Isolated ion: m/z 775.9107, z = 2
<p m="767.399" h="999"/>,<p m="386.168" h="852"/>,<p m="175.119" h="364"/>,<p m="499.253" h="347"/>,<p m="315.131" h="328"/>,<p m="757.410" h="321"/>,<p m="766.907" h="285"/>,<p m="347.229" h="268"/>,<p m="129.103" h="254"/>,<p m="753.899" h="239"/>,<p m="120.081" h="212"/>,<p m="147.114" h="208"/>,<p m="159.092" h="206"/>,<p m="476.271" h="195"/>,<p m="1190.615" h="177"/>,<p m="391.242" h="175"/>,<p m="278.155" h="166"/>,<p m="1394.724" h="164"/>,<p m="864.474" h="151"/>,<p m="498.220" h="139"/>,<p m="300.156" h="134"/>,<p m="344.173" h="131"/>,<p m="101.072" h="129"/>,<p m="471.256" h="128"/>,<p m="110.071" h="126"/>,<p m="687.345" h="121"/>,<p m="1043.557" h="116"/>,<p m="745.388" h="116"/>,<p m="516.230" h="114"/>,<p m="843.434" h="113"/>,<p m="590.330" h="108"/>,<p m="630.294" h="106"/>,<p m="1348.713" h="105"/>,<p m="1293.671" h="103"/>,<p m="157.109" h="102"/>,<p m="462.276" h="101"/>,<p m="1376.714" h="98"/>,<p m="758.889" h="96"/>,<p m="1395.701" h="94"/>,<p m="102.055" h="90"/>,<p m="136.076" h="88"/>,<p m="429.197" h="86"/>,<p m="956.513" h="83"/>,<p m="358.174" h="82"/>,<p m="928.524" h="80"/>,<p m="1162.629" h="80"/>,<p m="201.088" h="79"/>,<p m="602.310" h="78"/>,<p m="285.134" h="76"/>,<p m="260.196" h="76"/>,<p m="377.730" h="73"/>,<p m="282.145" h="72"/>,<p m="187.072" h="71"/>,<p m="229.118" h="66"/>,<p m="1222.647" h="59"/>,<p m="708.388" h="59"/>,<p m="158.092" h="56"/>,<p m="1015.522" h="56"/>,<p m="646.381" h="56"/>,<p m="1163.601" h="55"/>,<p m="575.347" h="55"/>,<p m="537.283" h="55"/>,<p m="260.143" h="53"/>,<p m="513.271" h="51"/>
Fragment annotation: 175.119 = y1 +R; 708.388 = y5; 864.474 = y7 +GV; 1293.671 = y11; 1394.724 = y12 +T; 687.345 = b6; 344.173 = b6++; 843.434 = b8 +GV; 956.513 = b9 +I; 1043.557 = b10 +S; 1190.615 = b11 +F; 1376.714 = b12 +W; 157.109 = y1-H2O; 158.092 = y1-NH3; 513.271 = b10-H2O++; 928.524 = a9; 1162.629 = a11; 1348.713 = a12; 766.907 = precursor-H2O++; 767.399 = precursor-NH3++; 315.131 = QEG internal; 101.072 = imm Q; 102.055 = imm E; 120.081 = imm F; 159.092 = imm W
Rank 1: RTATQEGVISFWR
Confidence in the match: firm, 99%
Calculated monoisotopic mass: 1549.8001 Da
Error: +4.3 ppm
Intensity explained: 44%
Protein match: ADP,ATP carrier protein 2 (PET9, P18239)
Protein positions: 76-88

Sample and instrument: Source species: Saccharomyces cerevisiae. The sample: material: mitochondria; genotype: wild type; method: Orbitrap Exploris 480, DDA positive mode. For digestion, trypsin was used. MS/MS fragmentation: HCD.